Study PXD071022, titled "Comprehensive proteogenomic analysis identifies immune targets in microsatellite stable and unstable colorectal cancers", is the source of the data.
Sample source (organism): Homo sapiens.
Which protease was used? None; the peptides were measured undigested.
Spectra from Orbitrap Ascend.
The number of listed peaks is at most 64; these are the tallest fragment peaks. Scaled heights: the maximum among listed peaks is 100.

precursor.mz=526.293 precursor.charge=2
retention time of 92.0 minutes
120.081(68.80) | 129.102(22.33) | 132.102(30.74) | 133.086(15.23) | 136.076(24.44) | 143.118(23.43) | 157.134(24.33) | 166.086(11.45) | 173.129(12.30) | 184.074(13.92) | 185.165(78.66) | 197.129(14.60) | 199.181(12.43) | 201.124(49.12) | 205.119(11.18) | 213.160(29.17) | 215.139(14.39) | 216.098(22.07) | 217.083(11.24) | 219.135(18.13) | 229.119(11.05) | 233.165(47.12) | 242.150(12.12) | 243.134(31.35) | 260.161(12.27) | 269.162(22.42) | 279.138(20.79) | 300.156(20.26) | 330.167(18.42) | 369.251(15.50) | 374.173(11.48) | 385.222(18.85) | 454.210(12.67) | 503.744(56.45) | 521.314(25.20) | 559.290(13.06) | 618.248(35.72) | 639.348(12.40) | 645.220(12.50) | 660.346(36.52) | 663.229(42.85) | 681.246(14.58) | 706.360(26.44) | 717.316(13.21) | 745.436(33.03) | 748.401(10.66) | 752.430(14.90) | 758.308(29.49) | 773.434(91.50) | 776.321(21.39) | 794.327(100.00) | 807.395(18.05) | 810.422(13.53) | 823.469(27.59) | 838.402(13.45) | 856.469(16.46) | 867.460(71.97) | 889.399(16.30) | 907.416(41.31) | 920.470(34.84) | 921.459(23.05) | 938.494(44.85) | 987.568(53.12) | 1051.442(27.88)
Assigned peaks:
y1: 132.102
y2: 269.162
y5: 639.348
y6: 752.430
y7: 867.460
y8: 938.494
b3: 300.156
y8-17: 921.459
a2: 157.134
Assignment: IADLEQLHL (confidence 99%)
Mods: none | Calculated monoisotopic mass: 1050.5710 Da | Explained intensity: 15% | Protein match: Filamin-binding LIM protein 1 (FBLIM1, Q8WUP2) | Residues: 130-138 | Order not fixed by the main ion series: E5-L7